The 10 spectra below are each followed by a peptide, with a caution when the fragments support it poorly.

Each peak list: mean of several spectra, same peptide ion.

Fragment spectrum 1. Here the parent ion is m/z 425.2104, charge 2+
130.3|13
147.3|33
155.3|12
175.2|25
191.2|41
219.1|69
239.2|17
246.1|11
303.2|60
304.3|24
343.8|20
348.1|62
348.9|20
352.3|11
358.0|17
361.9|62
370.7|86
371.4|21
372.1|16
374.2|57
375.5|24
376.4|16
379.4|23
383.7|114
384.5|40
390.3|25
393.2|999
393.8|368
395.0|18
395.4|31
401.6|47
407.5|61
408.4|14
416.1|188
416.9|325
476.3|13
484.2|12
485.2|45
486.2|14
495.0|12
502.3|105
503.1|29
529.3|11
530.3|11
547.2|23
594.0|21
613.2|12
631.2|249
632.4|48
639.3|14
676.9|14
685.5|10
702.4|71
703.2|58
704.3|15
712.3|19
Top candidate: M(+15.99)AEQAGVK 99%
Matched intensity: 27%
Fragment annotation:
ion	m/z
a2	191.2
b2	219.1
y3	303.2
b3	348.1
y4	374.2
precursor-H2O^2	416.1
y5-NH3	485.2
y5-NH3+i	486.2
y5	502.3
y5+i	503.1
b5	547.2
y6	631.2
y7	702.4

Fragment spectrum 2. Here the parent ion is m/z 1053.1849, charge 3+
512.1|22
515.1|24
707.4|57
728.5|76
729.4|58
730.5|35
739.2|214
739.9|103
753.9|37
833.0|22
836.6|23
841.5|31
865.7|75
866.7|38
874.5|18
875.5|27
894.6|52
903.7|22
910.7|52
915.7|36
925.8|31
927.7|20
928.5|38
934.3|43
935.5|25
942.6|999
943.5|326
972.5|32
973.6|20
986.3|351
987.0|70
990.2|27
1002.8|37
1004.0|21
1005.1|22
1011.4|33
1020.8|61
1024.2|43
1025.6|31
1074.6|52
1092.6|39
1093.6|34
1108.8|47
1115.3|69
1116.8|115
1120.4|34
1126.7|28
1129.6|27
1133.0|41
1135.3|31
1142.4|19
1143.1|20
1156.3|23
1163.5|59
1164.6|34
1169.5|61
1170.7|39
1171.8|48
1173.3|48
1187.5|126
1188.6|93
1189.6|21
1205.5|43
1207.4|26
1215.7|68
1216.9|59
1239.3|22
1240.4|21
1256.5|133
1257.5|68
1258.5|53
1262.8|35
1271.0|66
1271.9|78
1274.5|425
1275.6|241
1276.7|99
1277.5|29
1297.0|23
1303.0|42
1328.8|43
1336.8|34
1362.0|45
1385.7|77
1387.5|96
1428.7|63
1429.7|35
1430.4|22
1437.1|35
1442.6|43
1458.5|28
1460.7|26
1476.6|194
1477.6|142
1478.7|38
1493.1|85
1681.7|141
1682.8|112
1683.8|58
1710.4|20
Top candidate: LATM(+15.99)SNPVLMLSPGPGVPSEAGC(+57.02)M(+15.99)PELLTR 90%
Matched intensity: 48%
Fragment annotation:
ion	m/z
y13^2	739.2
y7	875.5
y18^2	942.6
y19^2	986.3
y10	1163.5
b11-H2O	1169.5
b11-H2O+i	1170.7
b11	1187.5
b11+i	1188.6
b12-H2O	1256.5
b12	1274.5
b12+i	1275.6
b14	1428.7
b14+i	1429.7
y13	1476.6
y13+i	1477.6
b17	1681.7
b17+i	1682.8

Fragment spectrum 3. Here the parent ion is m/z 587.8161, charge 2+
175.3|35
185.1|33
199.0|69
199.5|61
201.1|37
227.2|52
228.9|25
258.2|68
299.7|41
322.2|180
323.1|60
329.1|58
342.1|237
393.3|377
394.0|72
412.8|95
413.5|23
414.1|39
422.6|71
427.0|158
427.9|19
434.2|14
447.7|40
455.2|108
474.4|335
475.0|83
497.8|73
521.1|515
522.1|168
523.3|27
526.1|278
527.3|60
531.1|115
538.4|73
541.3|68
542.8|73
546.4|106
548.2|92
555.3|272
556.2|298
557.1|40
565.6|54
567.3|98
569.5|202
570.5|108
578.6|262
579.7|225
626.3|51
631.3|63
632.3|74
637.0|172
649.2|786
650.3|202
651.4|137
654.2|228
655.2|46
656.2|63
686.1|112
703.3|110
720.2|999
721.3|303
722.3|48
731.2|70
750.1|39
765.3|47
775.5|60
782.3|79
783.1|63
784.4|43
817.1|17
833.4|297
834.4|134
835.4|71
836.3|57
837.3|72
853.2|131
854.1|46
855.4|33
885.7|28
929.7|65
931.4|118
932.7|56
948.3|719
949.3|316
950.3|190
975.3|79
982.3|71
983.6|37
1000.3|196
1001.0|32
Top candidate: ILDIAQQAM(+15.99)R 99%
Matched intensity: 55%
Fragment annotation:
ion	m/z
a2	199.0
b3	342.1
b4	455.2
y8^2	474.4
y4	521.1
y4+i	522.1
b5	526.1
y9^2	531.1
precursor-H2O^2	578.6
a6	626.3
y5	649.2
y5+i	650.3
b6	654.2
b6+i	655.2
y6	720.2
y6+i	721.3
b7-NH3	765.3
b7	782.3
y7	833.4
y7+i	834.4
b8	853.2
b8+i	854.1
y8	948.3
y8+i	949.3
b9-H2O	982.3
b9	1000.3

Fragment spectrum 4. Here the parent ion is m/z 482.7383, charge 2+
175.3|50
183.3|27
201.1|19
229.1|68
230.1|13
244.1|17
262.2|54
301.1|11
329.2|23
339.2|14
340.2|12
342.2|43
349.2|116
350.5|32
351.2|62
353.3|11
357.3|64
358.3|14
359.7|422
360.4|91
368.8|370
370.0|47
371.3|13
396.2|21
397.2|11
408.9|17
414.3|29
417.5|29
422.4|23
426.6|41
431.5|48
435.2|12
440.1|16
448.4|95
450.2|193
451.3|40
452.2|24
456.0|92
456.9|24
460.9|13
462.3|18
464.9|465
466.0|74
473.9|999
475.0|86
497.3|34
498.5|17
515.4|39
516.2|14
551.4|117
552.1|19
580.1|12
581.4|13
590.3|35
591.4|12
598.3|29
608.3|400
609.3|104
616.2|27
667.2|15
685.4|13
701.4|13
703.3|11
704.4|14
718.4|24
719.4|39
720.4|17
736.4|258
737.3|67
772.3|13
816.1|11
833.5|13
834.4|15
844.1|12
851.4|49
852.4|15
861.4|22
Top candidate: LDQGTTSSR 99%
Matched intensity: 67%
Fragment annotation:
ion	m/z
b2	229.1
y2	262.2
a3	329.2
y3	349.2
b3	357.3
b3+i	358.3
y7-H2O^2	359.7
y7^2	368.8
b4-H2O	396.2
b4	414.3
y4	450.2
y4+i	451.3
precursor-H2O^2	473.9
b5-H2O	497.3
b5	515.4
y5	551.4
y6-H2O	590.3
y6-H2O+i	591.4
b6-H2O	598.3
y6	608.3
y6+i	609.3
b6	616.2
y7-H2O	718.4
y7-NH3	719.4
y7-NH3+i	720.4
y7	736.4
y7+i	737.3
y8	851.4
y8+i	852.4

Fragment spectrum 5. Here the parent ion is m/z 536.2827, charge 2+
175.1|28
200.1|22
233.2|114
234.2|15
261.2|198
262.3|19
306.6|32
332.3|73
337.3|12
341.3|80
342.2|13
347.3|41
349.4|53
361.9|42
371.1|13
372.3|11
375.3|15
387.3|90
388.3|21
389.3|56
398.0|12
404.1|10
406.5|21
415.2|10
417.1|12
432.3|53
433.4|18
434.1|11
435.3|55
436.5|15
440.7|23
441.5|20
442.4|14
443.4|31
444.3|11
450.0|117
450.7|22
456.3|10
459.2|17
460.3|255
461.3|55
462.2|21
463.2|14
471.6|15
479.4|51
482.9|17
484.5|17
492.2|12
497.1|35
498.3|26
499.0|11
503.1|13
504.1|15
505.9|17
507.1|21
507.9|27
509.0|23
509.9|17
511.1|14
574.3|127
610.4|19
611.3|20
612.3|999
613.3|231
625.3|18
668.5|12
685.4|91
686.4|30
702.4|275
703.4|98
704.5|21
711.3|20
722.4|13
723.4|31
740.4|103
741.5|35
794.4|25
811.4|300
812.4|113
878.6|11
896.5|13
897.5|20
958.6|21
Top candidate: LFAQPQPDR 99%
Matched intensity: 61%
Fragment annotation:
ion	m/z
y1	175.1
a2	233.2
b2	261.2
b3	332.3
y3	387.3
y3+i	388.3
a4	432.3
b4	460.3
b4+i	461.3
y5	612.3
y5+i	613.3
b6	685.4
b6+i	686.4
y6-NH3	723.4
y6	740.4
y6+i	741.5
y7-NH3	794.4
y7	811.4
y7+i	812.4
b8	897.5
y8	958.6

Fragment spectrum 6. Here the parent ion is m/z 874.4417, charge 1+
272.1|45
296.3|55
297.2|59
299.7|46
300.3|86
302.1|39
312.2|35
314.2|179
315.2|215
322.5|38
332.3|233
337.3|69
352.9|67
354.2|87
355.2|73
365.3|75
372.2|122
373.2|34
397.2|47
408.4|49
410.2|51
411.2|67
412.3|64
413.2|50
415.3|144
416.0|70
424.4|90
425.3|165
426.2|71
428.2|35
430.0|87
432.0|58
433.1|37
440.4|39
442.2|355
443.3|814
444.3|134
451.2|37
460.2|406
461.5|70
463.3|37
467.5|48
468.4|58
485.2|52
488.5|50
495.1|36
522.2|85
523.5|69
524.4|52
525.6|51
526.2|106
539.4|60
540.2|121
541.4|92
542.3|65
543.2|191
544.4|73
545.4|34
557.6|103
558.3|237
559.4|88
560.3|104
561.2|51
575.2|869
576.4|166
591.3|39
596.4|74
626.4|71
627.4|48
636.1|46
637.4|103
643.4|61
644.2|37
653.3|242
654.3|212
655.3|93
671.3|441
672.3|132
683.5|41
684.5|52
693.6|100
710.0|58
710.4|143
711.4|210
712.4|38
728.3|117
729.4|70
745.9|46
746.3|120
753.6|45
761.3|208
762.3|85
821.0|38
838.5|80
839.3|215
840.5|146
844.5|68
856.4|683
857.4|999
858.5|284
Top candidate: LWDQQGK 60%; else IWDQQGK 35%
These differ only by I and L, which have the same mass.
Fragment annotation for the leading candidate:
ion	m/z
y3-H2O	314.2
y4-H2O	442.2
y4	460.2
b4	543.2
y5	575.2
b5-H2O	653.3
b5	671.3
b5+i	672.3
b6	728.3
b6+i	729.4
y6	761.3
y6+i	762.3
precursor-H2O	856.4
precursor-NH3	857.4

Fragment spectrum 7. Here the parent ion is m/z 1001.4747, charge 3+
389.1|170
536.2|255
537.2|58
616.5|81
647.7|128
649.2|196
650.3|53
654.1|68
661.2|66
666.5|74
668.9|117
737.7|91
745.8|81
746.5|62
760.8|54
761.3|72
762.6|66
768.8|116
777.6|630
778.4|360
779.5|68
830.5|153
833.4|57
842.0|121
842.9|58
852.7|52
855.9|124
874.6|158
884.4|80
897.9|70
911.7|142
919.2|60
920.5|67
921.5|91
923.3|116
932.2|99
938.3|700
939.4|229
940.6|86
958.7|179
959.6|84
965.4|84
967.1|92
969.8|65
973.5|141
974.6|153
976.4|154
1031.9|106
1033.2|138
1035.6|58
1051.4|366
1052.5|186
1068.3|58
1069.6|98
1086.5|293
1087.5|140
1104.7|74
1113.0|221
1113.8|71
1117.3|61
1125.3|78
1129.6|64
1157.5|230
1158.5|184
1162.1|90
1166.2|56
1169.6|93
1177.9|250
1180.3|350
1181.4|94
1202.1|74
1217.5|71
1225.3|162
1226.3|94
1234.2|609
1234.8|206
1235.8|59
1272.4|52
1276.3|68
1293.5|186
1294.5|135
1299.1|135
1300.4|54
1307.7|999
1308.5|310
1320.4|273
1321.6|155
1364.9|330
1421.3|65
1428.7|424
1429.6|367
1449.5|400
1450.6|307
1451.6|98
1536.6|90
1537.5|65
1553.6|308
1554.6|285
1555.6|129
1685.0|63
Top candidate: LSHTC(+57.02)FQVLAYEPYLELC(+57.02)EIM(+15.99)NQK 99%
Matched intensity: 63%
Fragment annotation:
ion	m/z
y3	389.1
y4	536.2
y4+i	537.2
y5	649.2
y5+i	650.3
y6-NH3	761.3
y12^2	777.6
y13^2	842.0
b15^2	911.7
y14^2	923.3
y7	938.3
y7+i	939.4
y15^2	958.7
b8	973.5
b16^2	976.4
b17^2	1033.2
y8	1051.4
y8+i	1052.5
b9	1086.5
b9+i	1087.5
b18^2	1113.0
b10	1157.5
b10+i	1158.5
b19^2	1177.9
y9	1180.3
y9+i	1181.4
b20^2	1234.2
y10	1293.5
y10+i	1294.5
b21^2	1307.7
b11	1320.4
b11+i	1321.6
b22^2	1364.9
b23^2	1428.7
b12	1449.5
b12+i	1450.6
y12-NH3	1536.6
y12-NH3+i	1537.5
y12	1553.6
y12+i	1554.6

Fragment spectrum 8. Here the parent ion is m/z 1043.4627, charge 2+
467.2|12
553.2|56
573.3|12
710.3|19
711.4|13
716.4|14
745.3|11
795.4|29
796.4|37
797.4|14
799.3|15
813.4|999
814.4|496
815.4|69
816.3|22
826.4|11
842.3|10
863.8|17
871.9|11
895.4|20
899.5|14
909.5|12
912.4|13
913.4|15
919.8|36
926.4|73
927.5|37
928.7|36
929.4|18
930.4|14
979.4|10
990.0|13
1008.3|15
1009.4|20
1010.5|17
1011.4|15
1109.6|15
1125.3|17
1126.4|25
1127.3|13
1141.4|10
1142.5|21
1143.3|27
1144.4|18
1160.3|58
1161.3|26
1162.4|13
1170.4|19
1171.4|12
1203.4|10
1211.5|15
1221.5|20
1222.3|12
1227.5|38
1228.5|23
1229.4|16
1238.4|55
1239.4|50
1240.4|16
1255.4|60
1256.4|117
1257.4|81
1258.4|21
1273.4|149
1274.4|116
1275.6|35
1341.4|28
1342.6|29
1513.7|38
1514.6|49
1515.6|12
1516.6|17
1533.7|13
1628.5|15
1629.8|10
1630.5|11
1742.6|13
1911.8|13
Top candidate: MVLNDGDNGEDIPYSYQR 99%
Matched intensity: 71%
Fragment annotation:
ion	m/z
y4	553.2
y6-H2O	795.4
y6-NH3	796.4
y6-NH3+i	797.4
y6	813.4
y6+i	814.4
y7	926.4
y7+i	927.5
b11-H2O	1142.5
b11-NH3	1143.3
b11-NH3+i	1144.4
b11	1160.3
b11+i	1161.3
y10	1227.5
y10+i	1228.5
b12-H2O	1255.4
b12-NH3	1256.4
b12-NH3+i	1257.4
b12	1273.4
b12+i	1274.4
y11	1341.4
a13	1342.6
y13	1513.7

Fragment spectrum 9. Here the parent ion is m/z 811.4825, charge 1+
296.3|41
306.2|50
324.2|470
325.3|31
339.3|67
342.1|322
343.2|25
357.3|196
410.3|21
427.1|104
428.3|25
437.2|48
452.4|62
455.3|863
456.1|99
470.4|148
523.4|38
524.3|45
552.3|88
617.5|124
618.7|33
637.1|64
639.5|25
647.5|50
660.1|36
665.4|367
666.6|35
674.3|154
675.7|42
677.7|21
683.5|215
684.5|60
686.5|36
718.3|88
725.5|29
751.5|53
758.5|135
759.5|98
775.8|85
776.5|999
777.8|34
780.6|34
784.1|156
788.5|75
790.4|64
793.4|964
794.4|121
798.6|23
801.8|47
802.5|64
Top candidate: HGFLPLK 99%
Matched intensity: 52%
Fragment annotation:
ion	m/z
b3-H2O	324.2
b3	342.1
y3	357.3
b4	455.3
b4+i	456.1
y4	470.4
b5	552.3
y5	617.5
b6	665.4
b6+i	666.6
precursor-H2O	793.4

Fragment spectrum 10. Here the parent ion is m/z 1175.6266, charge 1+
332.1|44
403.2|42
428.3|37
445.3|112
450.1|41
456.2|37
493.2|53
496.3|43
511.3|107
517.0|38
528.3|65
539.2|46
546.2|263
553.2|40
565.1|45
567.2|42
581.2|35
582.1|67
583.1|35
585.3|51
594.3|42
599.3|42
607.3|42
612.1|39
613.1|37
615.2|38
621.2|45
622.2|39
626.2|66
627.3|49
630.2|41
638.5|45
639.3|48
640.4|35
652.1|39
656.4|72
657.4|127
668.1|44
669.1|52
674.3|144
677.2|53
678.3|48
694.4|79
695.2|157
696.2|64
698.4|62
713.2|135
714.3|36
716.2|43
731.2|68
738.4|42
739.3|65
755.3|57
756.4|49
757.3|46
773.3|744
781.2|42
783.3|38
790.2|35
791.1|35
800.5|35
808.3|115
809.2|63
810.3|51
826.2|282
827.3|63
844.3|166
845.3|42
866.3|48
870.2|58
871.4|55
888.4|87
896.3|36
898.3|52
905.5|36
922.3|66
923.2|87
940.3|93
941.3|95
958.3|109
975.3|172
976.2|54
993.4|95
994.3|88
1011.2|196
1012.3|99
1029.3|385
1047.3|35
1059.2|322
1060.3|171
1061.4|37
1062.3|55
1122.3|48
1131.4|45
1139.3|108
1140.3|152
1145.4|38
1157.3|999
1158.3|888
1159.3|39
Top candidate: LSSDVQTLNAK 99%
Matched intensity: 42%
Fragment annotation:
ion	m/z
y4	445.3
y5	546.2
y6	674.3
b7-H2O	713.2
b7-H2O+i	714.3
y7	773.3
b8-H2O	826.2
b8-H2O+i	827.3
b8	844.3
b8+i	845.3
y8	888.4
b9-H2O	940.3
b9	958.3
y9	975.3
y9+i	976.2
b10-H2O	1011.2
b10-H2O+i	1012.3
b10	1029.3
precursor-H2O	1157.3

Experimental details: Organism of origin: Escherichia coli. MS/MS fragmentation: CID. MS2 resolution: low (0.5 m/z tolerance).